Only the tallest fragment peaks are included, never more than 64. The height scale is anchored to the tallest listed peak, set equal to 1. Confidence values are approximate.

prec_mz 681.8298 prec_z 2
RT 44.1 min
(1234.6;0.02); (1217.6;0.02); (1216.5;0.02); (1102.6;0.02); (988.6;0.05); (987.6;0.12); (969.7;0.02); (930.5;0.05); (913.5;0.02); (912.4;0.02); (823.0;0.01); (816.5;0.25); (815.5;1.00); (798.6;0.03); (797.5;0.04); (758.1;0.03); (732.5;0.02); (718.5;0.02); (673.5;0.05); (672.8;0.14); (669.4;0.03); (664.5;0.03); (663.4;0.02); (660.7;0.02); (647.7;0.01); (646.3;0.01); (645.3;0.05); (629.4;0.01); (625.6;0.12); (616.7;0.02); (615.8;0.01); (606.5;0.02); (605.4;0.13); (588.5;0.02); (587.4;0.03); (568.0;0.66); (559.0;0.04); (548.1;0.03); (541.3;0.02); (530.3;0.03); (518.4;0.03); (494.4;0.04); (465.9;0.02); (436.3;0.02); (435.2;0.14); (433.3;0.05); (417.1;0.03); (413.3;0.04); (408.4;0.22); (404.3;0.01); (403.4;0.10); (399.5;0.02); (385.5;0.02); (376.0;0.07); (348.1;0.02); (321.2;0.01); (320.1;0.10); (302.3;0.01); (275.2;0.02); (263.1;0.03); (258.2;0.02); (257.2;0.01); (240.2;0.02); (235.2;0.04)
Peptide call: (+42.01)-ADFGDPISDKQK, probability 99%
Matched intensity: 76%
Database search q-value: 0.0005
Order not shown by the fragments: none
Fragment assignments:
* 258.2 = y2-NH3
* 275.2 = y2
* 348.1 = a3
* 403.4 = y3
* 404.3 = y3 M+1
* 408.4 = y7++
* 433.3 = b4
* 465.9 = y8++
* 494.4 = y9++
* 518.4 = y4
* 530.3 = b5-H2O
* 548.1 = b5
* 568.0 = y10++
* 587.4 = y5-H2O
* 605.4 = y5
* 606.5 = y5 M+1
* 625.6 = y11++
* 645.3 = b6
* 646.3 = b6 M+1
* 672.8 = precursor-H2O++
* 797.5 = y7-H2O
* 815.5 = y7
* 816.5 = y7 M+1
* 930.5 = y8
* 987.6 = y9
* 988.6 = y9 M+1
* 1216.5 = b11
* 1217.6 = b11 M+1

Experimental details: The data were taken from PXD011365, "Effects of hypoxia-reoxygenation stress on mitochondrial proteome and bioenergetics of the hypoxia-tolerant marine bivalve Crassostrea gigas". The sample material stems from Magallana gigas. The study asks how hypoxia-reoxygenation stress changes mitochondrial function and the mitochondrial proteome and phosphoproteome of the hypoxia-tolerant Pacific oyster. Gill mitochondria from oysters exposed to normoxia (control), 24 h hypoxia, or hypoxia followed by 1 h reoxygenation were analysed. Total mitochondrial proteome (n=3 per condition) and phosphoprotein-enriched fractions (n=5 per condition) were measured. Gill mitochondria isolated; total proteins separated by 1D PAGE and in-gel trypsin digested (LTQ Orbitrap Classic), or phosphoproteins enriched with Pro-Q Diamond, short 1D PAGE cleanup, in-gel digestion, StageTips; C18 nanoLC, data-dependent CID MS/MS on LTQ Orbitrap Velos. Sample details: material: gill mitochondria. The digest was prepared with trypsin. The data were collected using CID fragmentation. Fragment tolerance: 0.5 m/z.